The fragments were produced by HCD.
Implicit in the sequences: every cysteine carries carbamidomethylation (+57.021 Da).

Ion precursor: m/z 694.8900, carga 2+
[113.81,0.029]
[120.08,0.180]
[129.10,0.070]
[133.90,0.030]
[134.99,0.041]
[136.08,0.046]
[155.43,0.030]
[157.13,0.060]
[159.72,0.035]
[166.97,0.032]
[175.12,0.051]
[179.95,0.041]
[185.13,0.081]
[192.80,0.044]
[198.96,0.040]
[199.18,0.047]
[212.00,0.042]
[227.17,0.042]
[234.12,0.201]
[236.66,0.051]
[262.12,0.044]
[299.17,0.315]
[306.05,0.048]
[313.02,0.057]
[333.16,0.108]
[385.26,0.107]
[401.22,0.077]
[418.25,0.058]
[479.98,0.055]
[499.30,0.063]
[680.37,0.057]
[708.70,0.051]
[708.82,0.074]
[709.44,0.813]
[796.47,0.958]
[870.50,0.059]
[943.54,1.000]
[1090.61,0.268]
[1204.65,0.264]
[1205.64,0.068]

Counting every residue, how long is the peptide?
Length: 12 residues.

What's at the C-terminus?
Arginine, symbol R.

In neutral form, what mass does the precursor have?
Subtract 1.00728 from the m/z and multiply the result by 2: 1387.765 Da.

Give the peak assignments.
y(8) 943.54
y(7) 796.47
y(6) 709.44
b(3) 299.17
y(9) 1090.61
y(10) 1204.65
internal NF-28 234.12
imm. F 120.08
internal ANF 333.16
y(3) 385.26
b(2) 185.13
y(4) 499.30
a(2) 157.13
y(1) 175.12
internal NF 262.12

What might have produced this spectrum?
IANFFSPLNPIR (confidence 0.99)

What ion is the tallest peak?
m/z 943.54 is labelled y(8), which refers to the last 8 residues (FSPLNPIR), charge 1+.

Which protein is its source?
Heterogeneous nuclear ribonucleoprotein H3 (HNRNPH3, P31942), residues 211 to 222.

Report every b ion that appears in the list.
b2 and b3.

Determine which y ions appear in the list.
y1, y3, y4, y6, y7, y8, y9 and y10.